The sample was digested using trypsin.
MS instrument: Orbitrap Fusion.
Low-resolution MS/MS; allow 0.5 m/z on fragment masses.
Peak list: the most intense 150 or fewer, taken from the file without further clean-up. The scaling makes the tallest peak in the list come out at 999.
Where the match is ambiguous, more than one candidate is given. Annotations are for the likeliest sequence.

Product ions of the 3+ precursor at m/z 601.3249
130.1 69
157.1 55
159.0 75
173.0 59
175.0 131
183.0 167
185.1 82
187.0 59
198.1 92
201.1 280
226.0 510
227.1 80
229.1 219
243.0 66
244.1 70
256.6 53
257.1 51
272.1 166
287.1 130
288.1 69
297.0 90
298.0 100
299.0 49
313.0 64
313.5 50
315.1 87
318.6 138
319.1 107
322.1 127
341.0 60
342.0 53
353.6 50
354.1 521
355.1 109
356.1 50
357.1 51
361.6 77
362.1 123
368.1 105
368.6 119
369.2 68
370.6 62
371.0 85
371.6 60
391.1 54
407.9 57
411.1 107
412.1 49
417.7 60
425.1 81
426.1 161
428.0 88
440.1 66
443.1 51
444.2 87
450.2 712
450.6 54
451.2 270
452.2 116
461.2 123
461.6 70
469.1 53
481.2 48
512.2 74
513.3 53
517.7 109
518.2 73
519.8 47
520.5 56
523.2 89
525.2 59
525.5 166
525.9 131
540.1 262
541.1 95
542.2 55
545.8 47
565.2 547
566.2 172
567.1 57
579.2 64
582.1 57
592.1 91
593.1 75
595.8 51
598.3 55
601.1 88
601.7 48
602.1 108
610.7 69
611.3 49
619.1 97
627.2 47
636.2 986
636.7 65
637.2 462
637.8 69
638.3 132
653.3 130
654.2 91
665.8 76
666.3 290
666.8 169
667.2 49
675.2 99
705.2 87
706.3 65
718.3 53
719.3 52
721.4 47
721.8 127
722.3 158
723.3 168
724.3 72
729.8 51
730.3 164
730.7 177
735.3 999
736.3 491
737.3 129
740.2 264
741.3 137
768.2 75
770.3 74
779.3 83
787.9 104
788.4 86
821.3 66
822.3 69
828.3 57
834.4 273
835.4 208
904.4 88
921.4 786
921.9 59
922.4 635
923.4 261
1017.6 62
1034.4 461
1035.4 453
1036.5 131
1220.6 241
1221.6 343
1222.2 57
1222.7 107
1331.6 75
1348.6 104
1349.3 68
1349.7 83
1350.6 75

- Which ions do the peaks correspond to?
  159.0,immonium W
175.0,y1
201.1,a2
226.0,y3++
229.1,b2
298.0,a3
318.6,y5++
322.1,y2
368.1,y6++
417.7,y7++
426.1,a4
450.2,y3
461.2,y8++
517.7,y9++
565.2,y4
566.2,y4 M+1
582.1,b5
619.1,b11++ or y5-NH3
636.2,y5
675.2,y11++
718.3,y6-NH3
735.3,y6
736.3,y6 M+1
740.2,a6
768.2,b6
787.9,y13++
834.4,y7
904.4,y8-NH3
921.4,y8
1034.4,y9
1220.6,y10
1348.6,y11

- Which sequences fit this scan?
  1. IDPQQWLSVVADKFR - 99%

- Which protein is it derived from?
  Pathogenesis related protein-like (Tery_2575, Q111Q2), residues 79 to 93.

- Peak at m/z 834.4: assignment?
  m/z 834.4 is labelled y7, which refers to the last 7 residues (VVADKFR), charge 1+.

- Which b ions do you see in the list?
  b2, b5 and b6.

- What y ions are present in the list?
  y1, y2, y3, y4, y5, y6, y7, y8, y9, y10, y11 and y13.